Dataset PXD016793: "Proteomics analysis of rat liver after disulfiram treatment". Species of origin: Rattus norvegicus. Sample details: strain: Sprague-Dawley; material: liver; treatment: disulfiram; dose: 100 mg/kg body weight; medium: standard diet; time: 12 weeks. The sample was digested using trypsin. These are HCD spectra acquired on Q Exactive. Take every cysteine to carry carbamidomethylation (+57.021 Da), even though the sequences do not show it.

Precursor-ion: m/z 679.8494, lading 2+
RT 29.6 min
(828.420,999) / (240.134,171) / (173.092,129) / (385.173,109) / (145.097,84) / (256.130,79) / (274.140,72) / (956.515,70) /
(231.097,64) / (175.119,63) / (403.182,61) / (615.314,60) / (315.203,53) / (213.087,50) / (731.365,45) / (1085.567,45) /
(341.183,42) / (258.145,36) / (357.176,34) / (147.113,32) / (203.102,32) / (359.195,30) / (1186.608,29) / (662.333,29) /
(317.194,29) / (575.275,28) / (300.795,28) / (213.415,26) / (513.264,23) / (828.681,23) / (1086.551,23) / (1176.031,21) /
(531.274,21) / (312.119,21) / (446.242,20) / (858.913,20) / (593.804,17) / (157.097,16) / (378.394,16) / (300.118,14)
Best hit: TATEKPGVEEAAR
Confidence: 99%
Modifications: none | Chemical formula: C56H95N17O22 | Calculated mass: 1357.6838 Da | Mass error: +0.4 ppm | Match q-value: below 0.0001 | Protein's organism: Rattus norvegicus | Order taken from the database: T1-A2, G7-V8
Annotated peaks: 145.097: a2; 157.097: internal-GV; 173.092: b2; 175.119: y1; 203.102: internal-TE-CO; 213.087: internal-TE-H2O; 231.097: internal-TE; 240.134: internal-EK-H2O; 256.130: b3-H2O; 258.145: internal-EK; 274.140: b3; 317.194: y3; 341.183: internal-TEK-H2O; 357.176: y7-H2O^2; 359.195: internal-TEK; 385.173: b4-H2O; 403.182: b4; 446.242: y4; 513.264: b5-H2O; 531.274: b5; 575.275: y5; 593.804: y11^2; 731.365: y7; 828.420: y8; 956.515: y9; 1085.567: y10; 1186.608: y11